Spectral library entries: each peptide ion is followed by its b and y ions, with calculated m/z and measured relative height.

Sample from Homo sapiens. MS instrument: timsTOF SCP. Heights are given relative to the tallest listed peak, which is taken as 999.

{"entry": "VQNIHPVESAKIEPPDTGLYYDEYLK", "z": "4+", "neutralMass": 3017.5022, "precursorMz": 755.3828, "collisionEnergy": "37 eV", "mz": [956.992, 592.320, 667.330, 830.393, 1004.516, 552.303, 723.391, 342.177, 260.197, 787.375, 455.261, 877.957, 334.169, 423.260, 1095.066, 689.373, 582.285, 1013.534, 771.917, 658.870, 1379.637, 993.456], "rel_int": [999, 981, 964, 905, 688, 582, 582, 529, 517, 494, 482, 476, 470, 470, 452, 441, 423, 400, 394, 182, 141, 106], "label": ["b(18)(2+)", "b(5)", "y(5)", "y(6)", "b(9)", "y(4)", "b(13)(2+)", "b(3)", "y(2)", "y(13)(2+)", "b(4)", "b(16)(2+)", "y(5)(2+)", "y(3)", "b(20)(2+)", "b(6)", "y(9)(2+)", "b(19)(2+)", "b(14)(2+)", "b(12)(2+)", "y(11)", "y(7)"]}

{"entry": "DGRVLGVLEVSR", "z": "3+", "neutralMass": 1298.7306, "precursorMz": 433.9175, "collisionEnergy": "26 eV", "mz": [490.262, 361.219, 598.331, 329.157, 697.399, 541.309, 759.436, 603.346], "rel_int": [999, 629, 448, 404, 375, 307, 234, 171], "label": ["y(4)", "y(3)", "b(6)", "b(3)", "b(7)", "b(5)", "y(7)", "y(5)"]}

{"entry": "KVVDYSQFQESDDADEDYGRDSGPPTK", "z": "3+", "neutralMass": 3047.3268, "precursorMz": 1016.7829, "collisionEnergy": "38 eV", "mz": [442.266, 661.305, 539.270, 1232.015, 1222.510, 754.337, 586.320, 605.329], "rel_int": [999, 959, 695, 675, 405, 371, 297, 155], "label": ["y(4)", "y(12)(2+)", "y(10)(2+)", "b(21)(2+)", "y(22)(2+)", "y(14)(2+)", "y(6)", "b(5)"]}

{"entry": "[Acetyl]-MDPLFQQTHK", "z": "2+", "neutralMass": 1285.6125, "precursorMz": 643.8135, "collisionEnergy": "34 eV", "mz": [641.337, 284.172, 788.405, 386.138, 513.278, 499.222, 901.489, 998.542], "rel_int": [999, 776, 611, 585, 585, 519, 315, 302], "label": ["y(5)", "y(2)", "y(6)", "b(3)", "y(4)", "b(4)", "y(7)", "y(8)"]}

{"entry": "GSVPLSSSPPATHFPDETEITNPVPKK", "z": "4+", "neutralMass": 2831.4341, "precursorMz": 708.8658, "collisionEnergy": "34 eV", "mz": [783.472, 1059.547, 563.827, 341.716, 471.329, 1103.063, 568.382, 372.261, 734.388, 904.429, 896.556, 682.425, 341.182, 454.266, 1025.599, 1011.021, 1190.095], "rel_int": [999, 860, 807, 794, 780, 774, 761, 728, 728, 668, 569, 463, 450, 404, 377, 152, 66], "label": ["y(7)", "y(19)(2+)", "y(10)(2+)", "y(6)(2+)", "y(4)", "y(20)(2+)", "y(5)", "y(3)", "y(13)(2+)", "b(18)(2+)", "y(8)", "y(6)", "b(4)", "b(5)", "y(9)", "y(18)(2+)", "y(22)(2+)"]}

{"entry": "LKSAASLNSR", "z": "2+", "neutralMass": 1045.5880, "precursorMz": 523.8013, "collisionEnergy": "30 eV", "mz": [576.310, 329.218, 718.384, 647.347, 471.293, 489.278, 242.186, 376.194, 805.416, 933.511], "rel_int": [999, 977, 977, 890, 869, 815, 803, 771, 565, 261], "label": ["y(5)", "b(3)", "y(7)", "y(6)", "b(5)", "y(4)", "b(2)", "y(3)", "y(8)", "y(9)"]}

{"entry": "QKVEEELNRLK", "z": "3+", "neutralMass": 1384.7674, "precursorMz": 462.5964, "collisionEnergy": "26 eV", "mz": [530.341, 643.425, 451.259, 629.362, 563.796, 416.298, 485.272, 565.314, 515.780, 772.468, 901.510], "rel_int": [999, 736, 553, 459, 451, 429, 357, 289, 268, 255, 191], "label": ["y(4)", "y(5)", "y(7)(2+)", "y(10)(2+)", "b(9)(2+)", "y(3)", "b(4)", "y(9)(2+)", "y(8)(2+)", "y(6)", "y(7)"]}

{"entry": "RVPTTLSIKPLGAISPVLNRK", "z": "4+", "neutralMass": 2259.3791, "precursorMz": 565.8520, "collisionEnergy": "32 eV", "mz": [499.311, 813.494, 629.409, 767.969, 726.462, 530.341, 555.325], "rel_int": [999, 977, 703, 688, 614, 555, 525], "label": ["y(9)(2+)", "y(7)", "y(5)", "b(15)(2+)", "y(6)", "y(4)", "b(5)"]}